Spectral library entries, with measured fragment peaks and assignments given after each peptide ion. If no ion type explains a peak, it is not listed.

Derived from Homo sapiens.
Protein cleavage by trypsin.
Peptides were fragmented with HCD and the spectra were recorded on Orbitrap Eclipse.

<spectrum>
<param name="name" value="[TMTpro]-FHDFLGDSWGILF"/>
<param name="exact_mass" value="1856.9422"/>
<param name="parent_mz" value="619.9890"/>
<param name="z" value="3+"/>
<mz>110.071 120.081 159.092 166.086 279.170 295.176 305.214 352.688 426.222 452.283 482.765 511.276 511.777 568.789 589.341 603.300 704.370 724.849 851.439</mz>
<intensity>15 58 33 24 19 11 13 100 53 32 12 8 10 13 14 18 47 8 18</intensity>
<assignment>"Imm-H" "Imm-F" "Imm-W" "y1" "y2" "b2++" "tag ion" "b3++" "b4++" "b1" "b5++" "b6++" "b6++ 13C" "b7++" "b2" "b8-H2O++" "b3" "b10-H2O++" "b4"</assignment>
</spectrum>
Confidence: confident